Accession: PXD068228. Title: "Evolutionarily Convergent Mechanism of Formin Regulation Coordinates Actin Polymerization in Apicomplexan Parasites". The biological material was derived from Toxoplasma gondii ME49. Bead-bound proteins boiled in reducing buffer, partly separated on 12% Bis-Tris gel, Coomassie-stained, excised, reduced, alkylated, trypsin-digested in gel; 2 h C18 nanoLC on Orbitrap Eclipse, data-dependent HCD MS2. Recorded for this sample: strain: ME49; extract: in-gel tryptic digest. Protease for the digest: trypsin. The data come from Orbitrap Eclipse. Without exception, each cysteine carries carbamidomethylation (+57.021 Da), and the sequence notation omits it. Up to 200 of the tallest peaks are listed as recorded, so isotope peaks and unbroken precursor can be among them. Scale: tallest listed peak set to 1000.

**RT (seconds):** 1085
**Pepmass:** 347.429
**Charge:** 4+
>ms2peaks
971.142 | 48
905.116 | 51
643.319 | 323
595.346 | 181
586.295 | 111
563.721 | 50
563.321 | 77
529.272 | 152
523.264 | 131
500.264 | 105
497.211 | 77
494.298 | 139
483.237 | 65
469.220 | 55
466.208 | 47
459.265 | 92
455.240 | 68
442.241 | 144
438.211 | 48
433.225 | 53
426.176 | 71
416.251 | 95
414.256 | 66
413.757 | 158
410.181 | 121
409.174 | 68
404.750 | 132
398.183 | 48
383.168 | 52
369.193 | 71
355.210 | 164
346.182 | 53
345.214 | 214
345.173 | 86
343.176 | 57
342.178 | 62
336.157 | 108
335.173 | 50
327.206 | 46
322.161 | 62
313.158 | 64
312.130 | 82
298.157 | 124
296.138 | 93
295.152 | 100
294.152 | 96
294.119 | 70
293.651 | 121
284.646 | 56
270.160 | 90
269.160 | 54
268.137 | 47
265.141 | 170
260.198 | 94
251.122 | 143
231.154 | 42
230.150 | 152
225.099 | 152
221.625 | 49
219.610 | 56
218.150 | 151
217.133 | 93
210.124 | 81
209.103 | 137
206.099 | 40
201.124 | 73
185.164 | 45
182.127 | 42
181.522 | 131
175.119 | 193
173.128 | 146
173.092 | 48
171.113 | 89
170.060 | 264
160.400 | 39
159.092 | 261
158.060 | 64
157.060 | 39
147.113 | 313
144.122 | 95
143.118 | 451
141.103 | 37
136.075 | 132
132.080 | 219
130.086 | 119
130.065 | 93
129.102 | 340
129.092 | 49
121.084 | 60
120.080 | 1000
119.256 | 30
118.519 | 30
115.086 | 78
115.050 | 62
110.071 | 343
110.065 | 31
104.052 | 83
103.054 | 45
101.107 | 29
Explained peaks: immonium K (101.107), immonium H (110.071), immonium F (120.080), immonium F isotope (121.084), y1-H2O (129.102), y1-NH3 (130.086), y1 (147.113), immonium W (159.092), y2-NH3 (201.124), y2 (218.150), y4++ (221.625), y5++ (265.141), y6-H2O++ (284.646), y6++ (293.651), int. SSH-H2O (294.119), y6++ isotope (294.152), int. SHA (296.138), b2-NH3 (298.157), int. SSH (312.130), y7-H2O++ (313.158), y7++ (322.161), precursor-NH3++++ (343.176), y3 (355.210), b3-NH3 (369.193), int. SSHA (383.168), y4 (442.241), b4-NH3 (483.237), b4 (500.264), y5 (529.272), y6 (586.295), y7 (643.319)
Possible peptides:
- WKANPFGGSSHAK | 0.99
Elemental formula: C63H91N19O17; Share of listed intensity explained: 44%; Bond coverage: 8 of 12; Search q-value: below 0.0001